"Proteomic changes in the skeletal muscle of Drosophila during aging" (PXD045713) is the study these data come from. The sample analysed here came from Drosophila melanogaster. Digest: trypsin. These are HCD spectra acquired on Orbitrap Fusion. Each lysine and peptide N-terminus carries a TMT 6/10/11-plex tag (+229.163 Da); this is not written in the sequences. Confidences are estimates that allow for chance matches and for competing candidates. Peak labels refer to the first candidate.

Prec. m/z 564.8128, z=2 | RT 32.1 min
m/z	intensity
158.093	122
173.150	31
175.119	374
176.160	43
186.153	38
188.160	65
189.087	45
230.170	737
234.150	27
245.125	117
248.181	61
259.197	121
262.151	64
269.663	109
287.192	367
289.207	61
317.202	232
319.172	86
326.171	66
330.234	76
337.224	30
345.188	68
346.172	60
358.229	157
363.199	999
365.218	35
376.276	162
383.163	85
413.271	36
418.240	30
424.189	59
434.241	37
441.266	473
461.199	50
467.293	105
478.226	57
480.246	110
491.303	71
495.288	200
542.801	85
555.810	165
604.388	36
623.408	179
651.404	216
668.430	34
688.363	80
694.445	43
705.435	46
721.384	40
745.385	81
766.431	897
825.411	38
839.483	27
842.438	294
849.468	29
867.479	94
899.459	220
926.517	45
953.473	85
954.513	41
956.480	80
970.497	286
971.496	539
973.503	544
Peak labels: 175.12 = y(1), 262.15 = y(2), 363.20 = y(3), 478.23 = y(4), 688.36 = y(6), 745.39 = y(7), 842.44 = y(8), 287.19 = b(1), 441.27 = b(3), 651.40 = b(5), 766.43 = b(6), 867.48 = b(7), 954.51 = b(8), 158.09 = y(1)-NH3, 245.13 = y(2)-NH3, 345.19 = y(3)-H2O, 346.17 = y(3)-NH3, 461.20 = y(4)-NH3, 825.41 = y(8)-NH3, 849.47 = b(7)-H2O, 259.20 = a(1), 413.27 = a(3), 623.41 = a(5), 839.48 = a(7), 926.52 = a(8), 555.81 = parent-H2O++, 189.09 = internal TS, 326.17 = internal PLD, 365.22 = internal PGPL, 480.25 = internal PGPLD, 230.17 = tag ion
Peptide candidates:
1) GPGPLDTSR 0.99
Mods: only the fixed ones | Calculated mass: 1127.6138 Da | Precursor mass error: -2.4 ppm | Matched intensity: 62% | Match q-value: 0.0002 | Protein's organism: Drosophila melanogaster | Observed mass: 1127.611 Da | Order not fixed by the main ion series: P4-L5